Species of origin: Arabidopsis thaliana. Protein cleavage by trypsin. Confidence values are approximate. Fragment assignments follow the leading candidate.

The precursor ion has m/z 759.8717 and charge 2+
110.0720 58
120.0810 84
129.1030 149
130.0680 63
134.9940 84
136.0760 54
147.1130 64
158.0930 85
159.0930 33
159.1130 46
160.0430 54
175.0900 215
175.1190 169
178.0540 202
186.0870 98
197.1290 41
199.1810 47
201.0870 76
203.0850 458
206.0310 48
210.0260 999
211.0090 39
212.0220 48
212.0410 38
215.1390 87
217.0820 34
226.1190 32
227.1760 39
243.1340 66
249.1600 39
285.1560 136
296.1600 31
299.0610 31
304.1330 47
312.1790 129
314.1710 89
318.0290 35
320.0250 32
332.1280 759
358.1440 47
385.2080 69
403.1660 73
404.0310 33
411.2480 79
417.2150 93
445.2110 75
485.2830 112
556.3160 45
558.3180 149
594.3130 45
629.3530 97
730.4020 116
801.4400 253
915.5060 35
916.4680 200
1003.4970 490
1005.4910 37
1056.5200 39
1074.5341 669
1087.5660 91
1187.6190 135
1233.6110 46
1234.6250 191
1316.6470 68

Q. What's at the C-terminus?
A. R (arginine).

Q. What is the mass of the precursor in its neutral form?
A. In daltons, 1517.729, from (m/z − 1.00728) × 2.

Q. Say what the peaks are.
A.
imm H	110.0720
imm F	120.0810
y1-NH3	158.0930
a2	175.0900
y1	175.1190
AE internal	201.0870
b2	203.0850
EI-CO internal	215.1390
EI internal	243.1340
AEI-H2O internal	296.1600
a3	304.1330
y2	312.1790
AEI internal	314.1710
b3	332.1280
AEIA internal	385.2080
y3	411.2480
a4	417.2150
b4	445.2110
y4	558.3180
y11^2+	594.3130
y5	629.3530
y6	730.4020
y7	801.4400
y8	916.4680
y9	1003.4970
y10-H2O	1056.5200
y10	1074.5341
y11	1187.6190

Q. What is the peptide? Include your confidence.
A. MAEIASDATAFVHR
Confidence: 0.99
Alternatives: none found

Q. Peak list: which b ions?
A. b2, b3 and b4.

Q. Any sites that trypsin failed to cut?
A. No, none.

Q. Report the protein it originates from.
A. Berberine bridge enzyme-like 16 (At2g34810, O64745), residues 420 to 433 (shared; other genes: 2).

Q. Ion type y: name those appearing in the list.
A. y1, y2, y3, y4, y5, y6, y7, y8, y9, y10 and y11.